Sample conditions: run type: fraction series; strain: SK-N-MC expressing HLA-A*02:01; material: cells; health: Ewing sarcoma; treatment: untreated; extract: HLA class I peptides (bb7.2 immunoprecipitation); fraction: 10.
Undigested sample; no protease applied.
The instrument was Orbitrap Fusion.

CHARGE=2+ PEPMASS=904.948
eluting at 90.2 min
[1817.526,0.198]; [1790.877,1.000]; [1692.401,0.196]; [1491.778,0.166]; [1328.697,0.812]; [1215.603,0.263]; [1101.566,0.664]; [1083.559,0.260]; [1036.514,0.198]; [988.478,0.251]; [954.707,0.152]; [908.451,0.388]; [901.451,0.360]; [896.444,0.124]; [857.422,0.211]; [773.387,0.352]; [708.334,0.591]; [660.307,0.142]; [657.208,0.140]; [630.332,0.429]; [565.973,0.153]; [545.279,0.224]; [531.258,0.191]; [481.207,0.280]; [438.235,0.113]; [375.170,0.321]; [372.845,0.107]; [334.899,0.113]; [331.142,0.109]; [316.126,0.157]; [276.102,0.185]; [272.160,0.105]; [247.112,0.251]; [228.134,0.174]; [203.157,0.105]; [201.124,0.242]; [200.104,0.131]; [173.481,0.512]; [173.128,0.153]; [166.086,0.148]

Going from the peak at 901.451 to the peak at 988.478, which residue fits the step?
The distance between the peaks is 87.027, which fits the residue mass of serine (S), 87.032.

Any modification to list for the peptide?
Yes, record oxidation on M2.

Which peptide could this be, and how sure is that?
VM(ox)QVADLQSINISGNGF - secure

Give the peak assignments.
166.09 is y1 +F; 481.21 is y5; 708.33 is y7 +NI; 908.45 is y9 +SI; 1036.51 is y10 +Q; 247.11 is b2 +VM(ox); 375.17 is b3 +Q; 545.28 is b5 +VA; 660.31 is b6 +D; 773.39 is b7 +L; 901.45 is b8 +Q; 988.48 is b9 +S; 1101.57 is b10 +I; 1215.60 is b11 +N; 1328.70 is b12 +I; 1083.56 is b10-H2O; 896.44 is precursor-NH3++; 173.13 is SI-CO internal; 201.12 is SI internal; 228.13 is QV internal; 276.10 is M(ox)Q internal; 316.13 is SGNG internal

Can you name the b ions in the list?
b2, b3, b5, b6, b7, b8, b9, b10, b11 and b12.

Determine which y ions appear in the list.
y1, y5, y7, y9 and y10.